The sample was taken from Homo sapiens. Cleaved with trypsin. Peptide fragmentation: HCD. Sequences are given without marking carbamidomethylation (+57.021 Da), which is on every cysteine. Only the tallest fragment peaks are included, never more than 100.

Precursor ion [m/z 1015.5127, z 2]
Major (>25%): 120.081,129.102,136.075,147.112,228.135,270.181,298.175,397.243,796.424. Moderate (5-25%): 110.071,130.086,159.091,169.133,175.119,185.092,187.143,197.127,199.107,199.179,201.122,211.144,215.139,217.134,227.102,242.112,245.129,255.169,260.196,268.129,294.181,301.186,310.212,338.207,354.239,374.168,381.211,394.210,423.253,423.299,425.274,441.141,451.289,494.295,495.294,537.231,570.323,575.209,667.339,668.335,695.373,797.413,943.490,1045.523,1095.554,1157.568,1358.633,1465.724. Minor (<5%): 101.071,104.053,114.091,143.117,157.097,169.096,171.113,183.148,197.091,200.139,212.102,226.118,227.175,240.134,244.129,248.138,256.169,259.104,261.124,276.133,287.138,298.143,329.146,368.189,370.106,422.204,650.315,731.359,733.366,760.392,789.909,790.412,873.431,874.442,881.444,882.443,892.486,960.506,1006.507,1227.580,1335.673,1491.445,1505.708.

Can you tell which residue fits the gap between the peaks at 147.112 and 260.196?
The interval measures 113.084 and matches leucine or isoleucine (L/I), residue mass 113.084.

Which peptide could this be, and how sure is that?
[Acetyl]-VGVVQFSNDVFPEFYLK (99%)

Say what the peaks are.
b3: 298.175
y1-H2O: 129.102
y6: 796.424
a3: 270.181
b4: 397.243
immonium F: 120.081
y1: 147.112
immonium Y: 136.075
y7: 943.490
b2: 199.107
internal-FPE: 374.168
y1-NH3: 130.086
internal-PEFY: 537.231
y4: 570.323
y2: 260.196
y9: 1157.568
y3: 423.253
immonium Q: 101.071
y12: 1505.708
b8 isotope: 874.442
b8: 873.431
precursor-H2O 2+: 1006.507
a2: 171.113
internal-NDV: 329.146
internal-PEFYL: 650.315
a1: 114.091